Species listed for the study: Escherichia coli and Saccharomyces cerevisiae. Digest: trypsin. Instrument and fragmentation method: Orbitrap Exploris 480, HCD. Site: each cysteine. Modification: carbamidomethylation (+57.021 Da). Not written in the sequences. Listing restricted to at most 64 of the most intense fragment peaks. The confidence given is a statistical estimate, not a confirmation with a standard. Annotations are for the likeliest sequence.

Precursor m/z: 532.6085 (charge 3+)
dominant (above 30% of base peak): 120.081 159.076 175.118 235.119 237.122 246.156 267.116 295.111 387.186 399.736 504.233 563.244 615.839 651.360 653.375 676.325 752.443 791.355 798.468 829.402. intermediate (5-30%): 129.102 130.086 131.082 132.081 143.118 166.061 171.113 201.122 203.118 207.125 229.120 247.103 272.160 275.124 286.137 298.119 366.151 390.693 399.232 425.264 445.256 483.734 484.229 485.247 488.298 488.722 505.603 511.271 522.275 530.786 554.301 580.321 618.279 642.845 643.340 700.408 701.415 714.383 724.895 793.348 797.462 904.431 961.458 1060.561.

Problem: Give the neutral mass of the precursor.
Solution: M = (m/z − 1.00728) × 3 = 1594.804 Da.

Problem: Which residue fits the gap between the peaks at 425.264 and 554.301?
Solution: A residue mass of 129.043, that of glutamate (E), matches the observed gap of 129.037.

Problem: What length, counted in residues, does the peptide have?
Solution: Its length is 14 residues.

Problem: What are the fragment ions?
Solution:
653.375 y5
267.116 a2
651.360 y12++
175.118 y1
120.081 imm(F)
752.443 y6
295.111 b2
615.839 y11++
554.301 y4
580.321 y10++
530.786 y9++
445.256 y7++
1060.561 y9
366.151 b3
425.264 y3
522.275 y9-NH3++
642.845 y12-NH3++
724.895 y13++

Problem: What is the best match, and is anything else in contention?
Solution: M[+15.9949]FAAVGNHVVELHR - confident